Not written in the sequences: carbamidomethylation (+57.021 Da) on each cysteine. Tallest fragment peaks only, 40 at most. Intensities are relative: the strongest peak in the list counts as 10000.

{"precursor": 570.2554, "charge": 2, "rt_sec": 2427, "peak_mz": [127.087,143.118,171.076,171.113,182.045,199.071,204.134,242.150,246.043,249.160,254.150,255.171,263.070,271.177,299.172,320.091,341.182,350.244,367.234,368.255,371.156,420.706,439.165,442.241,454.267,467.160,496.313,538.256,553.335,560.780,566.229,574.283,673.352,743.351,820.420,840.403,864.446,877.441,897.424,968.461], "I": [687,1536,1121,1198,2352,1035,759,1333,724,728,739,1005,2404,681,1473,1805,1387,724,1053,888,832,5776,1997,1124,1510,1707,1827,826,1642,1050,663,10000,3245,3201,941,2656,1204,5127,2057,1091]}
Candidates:
1. DM(ox)GFVPSADGK - 0.99
Mods: oxidation on M2
Precursor error: -0.2 ppm
Intensity explained: 43%
Bond coverage: 5 of 10
Protein: Fibrillin-1 (FBN1, P35555)
Cleavage: one end was not made by the enzyme
Marked peaks: y6 (574.28) | y9 (877.44) | y7 (673.35) | b2 (263.07) | a4 (439.17) | b3 (320.09) | b4 (467.16) | b2-CH4SO (199.07) | y8 (820.42) | PSAD internal (371.16) | prec-CH4SO 2+ (538.26) | y2 (204.13) | b5 (566.23)

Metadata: Biological source: Homo sapiens. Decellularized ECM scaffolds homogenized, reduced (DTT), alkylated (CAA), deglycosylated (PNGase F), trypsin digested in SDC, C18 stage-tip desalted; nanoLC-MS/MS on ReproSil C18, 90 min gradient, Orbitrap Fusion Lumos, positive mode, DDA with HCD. Cleavage enzyme: trypsin. Acquisition details: instrument Orbitrap Fusion Lumos, fragmentation HCD.